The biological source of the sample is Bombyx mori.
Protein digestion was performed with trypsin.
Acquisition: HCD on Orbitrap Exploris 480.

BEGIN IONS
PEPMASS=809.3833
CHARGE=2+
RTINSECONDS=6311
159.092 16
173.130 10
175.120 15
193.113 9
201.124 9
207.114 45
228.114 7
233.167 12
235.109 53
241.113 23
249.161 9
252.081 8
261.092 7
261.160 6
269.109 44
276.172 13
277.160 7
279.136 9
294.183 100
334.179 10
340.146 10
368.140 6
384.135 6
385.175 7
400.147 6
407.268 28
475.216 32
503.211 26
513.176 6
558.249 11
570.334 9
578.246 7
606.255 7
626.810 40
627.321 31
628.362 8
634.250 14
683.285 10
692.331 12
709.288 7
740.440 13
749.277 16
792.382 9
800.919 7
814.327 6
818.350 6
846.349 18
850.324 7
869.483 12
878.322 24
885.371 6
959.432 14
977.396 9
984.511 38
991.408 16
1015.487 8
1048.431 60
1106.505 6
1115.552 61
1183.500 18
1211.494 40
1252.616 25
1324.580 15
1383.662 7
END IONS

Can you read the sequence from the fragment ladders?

Precursor neutral mass is 1616.752 Da (m/z 809.3833, charge state 2+).

y series read C-terminus first; origin at water plus a proton (19.018):
y2 294.183: +275.165 = a gap that could be F + K
y3 407.268: +113.085 = L/I
y4 570.334: +163.066 = Y
y6 740.440: +170.106 = a gap that could be A + V, or G + L/I
y7 869.483: +129.043 = E
y8 984.511: +115.028 = D
y9 1115.552: +131.041 = M
y10 1252.616: +137.064 = H
y11 1383.662: +131.046 = M
Intact peptide (MH+) less the final y ion: 234.10 = a gap that could be A + Y, or F + S, or H + P

b ladder as read from the N-terminus, with a proton (1.007) as the base:
b2 235.109: +234.102 = a gap that could be A + Y, or F + S, or H + P
b4 503.211: +268.102 = a gap that could be H + M
b5 634.250: +131.039 = M
b6 749.277: +115.027 = D
b7 878.322: +129.045 = E
b8 991.408: +113.086 = L/I
b9 1048.431: +57.023 = G
b10 1211.494: +163.063 = Y
b11 1324.580: +113.086 = L/I
Taking water and the last b ion from MH+ leaves 275.17 = a gap that could be F + K

That gives [gap 234.102]MHMDELGYL[gap 275.165]; these steps do not settle the rest. L is written for L/I.

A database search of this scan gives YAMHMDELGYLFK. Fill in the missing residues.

234.102 = YA (calculated 234.100)
275.165 = FK (calculated 275.163)
Total: 1616.737 Da calculated, 1616.752 Da from the precursor.

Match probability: 99%
Annotated peaks:
  207.114 a2+
  233.167 LF-CO internal
  235.109 b2+
  241.113 MH-CO internal
  261.160 LF internal
  269.109 MH internal
  276.172 y2-H2O+
  277.160 y2-NH3+
  294.183 y2+
  334.179 LGY internal
  340.146 AMH internal
  384.135 HMD internal
  400.147 MHM internal
  407.268 y3+
  475.216 a4+
  503.211 b4+
  513.176 HMDE internal
  570.334 y4+
  606.255 b10++
  626.810 y10++
  634.250 b5+
  692.331 y11++
  740.440 y6+
  749.277 b6+
  850.324 a7+
  869.483 y7+
  878.322 b7+
  984.511 y8+
  991.408 b8+
  1048.431 b9+
  1115.552 y9+
  1183.500 a10+
  1211.494 b10+
  1252.616 y10+
  1324.580 b11+
  1383.662 y11+